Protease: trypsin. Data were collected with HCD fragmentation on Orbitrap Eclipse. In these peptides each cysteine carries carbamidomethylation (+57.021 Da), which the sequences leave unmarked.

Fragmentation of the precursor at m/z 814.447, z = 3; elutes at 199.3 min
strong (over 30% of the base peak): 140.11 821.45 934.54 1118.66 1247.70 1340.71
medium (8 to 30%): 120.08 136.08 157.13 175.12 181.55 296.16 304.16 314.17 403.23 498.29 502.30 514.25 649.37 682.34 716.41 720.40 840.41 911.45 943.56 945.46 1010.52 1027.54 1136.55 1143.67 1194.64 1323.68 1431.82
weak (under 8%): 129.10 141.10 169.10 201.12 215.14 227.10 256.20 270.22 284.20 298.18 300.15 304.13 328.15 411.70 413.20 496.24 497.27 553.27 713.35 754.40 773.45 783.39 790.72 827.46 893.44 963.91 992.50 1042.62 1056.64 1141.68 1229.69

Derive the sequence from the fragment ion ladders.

Precursor record: m/z 814.447 | charge 3+ | neutral mass 2440.319 Da.

y series | from C-terminus | start H2O + H+ (19.018):
y1 175.12: +156.10 = R
y2 304.16: +129.04 = E
y3 403.23: +99.07 = V
y4 502.30: +99.07 = V
y5 649.37: +147.07 = F
y6 720.40: +71.03 = A
y7 821.45: +101.05 = T
y8 934.54: +113.09 = L/I
y ion 1118.66: +184.12 = a gap that fits A + L/I (order open)
y ion 1247.70: +129.04 = E
y ion 1431.82: +184.12 = a gap that fits A + L/I (order open)
Step from the last y ion to MH+: 1009.51 = an unresolved gap

b series | from N-terminus | start H+ (1.007):
b ion 298.18: +297.17 = an unresolved gap
b ion 514.25: +216.07 = a gap that fits D + T, or E + S (order open)
b ion 682.34: +168.09 = a gap that fits A + P (order open)
b ion 783.39: +101.05 = T
b ion 840.41: +57.02 = G
b ion 911.45: +71.04 = A
b ion 1010.52: +99.07 = V
b ion 1194.64: +184.12 = a gap that fits A + L/I (order open)
b ion 1323.68: +129.04 = E

Combined: [gap 297.17][gap 216.07][gap 168.09]TGAV[gap 184.12]E[gap 184.12]LTAFVVER. These steps give only the mass of each gap. L is written for L/I.

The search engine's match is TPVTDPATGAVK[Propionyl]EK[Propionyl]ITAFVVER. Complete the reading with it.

- TPV: calculated 297.169, observed 297.17
- TD: calculated 216.075, observed 216.07
- PA: calculated 168.090, observed 168.09
- K[Propionyl]: calculated 184.121, observed 184.12
- K[Propionyl]: calculated 184.121, observed 184.12
Peptide mass: 2440.321 Da (calculated).

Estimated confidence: 90%
Assigned peaks: y7 = 821.45 | y8 = 934.54 | y10 = 1247.70 | y9 = 1118.66 | b11 = 1010.52 | y6 = 720.40 | y5 = 649.37 | b10 = 911.45 | b5 = 514.25 | b13 = 1323.68 | y4 = 502.30 | y3 = 403.23 | y11 = 1431.82 | y1 = 175.12 | int K[Propionyl]E = 314.17 | int K[Propionyl]EK[Propionyl] = 498.29 | b12 = 1194.64 | imm F = 120.08 | b7 = 682.34 | int K[Propionyl]E-H2O = 296.16 | y2 = 304.16 | y11++ = 716.41 | b9 = 840.41 | b10-H2O = 893.44 | b8 = 783.39 | int VK[Propionyl]-CO = 256.20 | int PVTD = 413.20 | int VK[Propionyl] = 284.20 | b11-H2O = 992.50 | b3 = 298.18 | b14++ = 754.40 | int PA-CO = 141.10 | b5-H2O = 496.24 | int PA = 169.10 | int IT = 215.14 | y10-H2O = 1229.69 | int VT = 201.12 | int PATGAV = 497.27